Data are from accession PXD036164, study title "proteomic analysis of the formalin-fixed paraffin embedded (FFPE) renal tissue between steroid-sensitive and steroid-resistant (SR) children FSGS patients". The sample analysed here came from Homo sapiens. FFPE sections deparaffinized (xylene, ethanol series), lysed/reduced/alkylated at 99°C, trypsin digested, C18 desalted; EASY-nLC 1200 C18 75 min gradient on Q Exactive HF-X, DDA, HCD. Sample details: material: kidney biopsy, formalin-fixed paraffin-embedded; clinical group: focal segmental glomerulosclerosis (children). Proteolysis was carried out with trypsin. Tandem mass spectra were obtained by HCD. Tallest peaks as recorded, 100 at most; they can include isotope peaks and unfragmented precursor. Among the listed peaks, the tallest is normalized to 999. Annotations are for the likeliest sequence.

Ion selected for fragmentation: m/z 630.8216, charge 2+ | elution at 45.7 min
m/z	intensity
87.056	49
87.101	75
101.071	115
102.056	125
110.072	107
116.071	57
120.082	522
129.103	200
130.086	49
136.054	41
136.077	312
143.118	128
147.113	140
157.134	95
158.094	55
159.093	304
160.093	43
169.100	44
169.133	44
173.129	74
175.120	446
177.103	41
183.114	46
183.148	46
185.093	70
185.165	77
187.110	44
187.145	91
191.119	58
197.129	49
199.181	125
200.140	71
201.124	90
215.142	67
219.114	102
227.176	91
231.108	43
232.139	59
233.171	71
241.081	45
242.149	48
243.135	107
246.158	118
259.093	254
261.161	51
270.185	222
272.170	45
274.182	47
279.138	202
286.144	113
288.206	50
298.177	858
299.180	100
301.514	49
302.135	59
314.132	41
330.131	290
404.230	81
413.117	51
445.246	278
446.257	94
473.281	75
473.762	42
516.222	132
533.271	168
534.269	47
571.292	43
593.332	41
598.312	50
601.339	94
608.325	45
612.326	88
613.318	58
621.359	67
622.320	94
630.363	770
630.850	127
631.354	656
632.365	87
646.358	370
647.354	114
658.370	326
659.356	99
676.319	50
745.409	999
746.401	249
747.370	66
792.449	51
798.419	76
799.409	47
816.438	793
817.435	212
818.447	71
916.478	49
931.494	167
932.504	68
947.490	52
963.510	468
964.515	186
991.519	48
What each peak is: 175.120 y1, 232.139 y2, 404.230 y4, 533.271 y5, 646.358 y6, 745.409 y7, 931.494 y8, 259.093 b2, 330.131 b3, 158.094 y1-NH3, 241.081 b2-H2O, 102.056 a1, 302.135 a3, 159.093 immonium W, 932.504 y8 isotope
Candidate peptides:
- (fo)-TEAWVLETAGR (confidence 85%)
- another sequence or form (confidence 15%)
PTMs: formylation on the N-terminus
Calculated mass: 1259.6146 Da
Precursor error: +11.1 ppm
Intensity explained: 24%
Bonds covered: 8 of 10
From protein: Secernin-2 (SCRN2, Q96FV2)
Residues: 167-177
Protein's organism: Homo sapiens
Measured neutral mass: 1259.629 Da
Residues the ladder does not order: T1-E2, T8-A9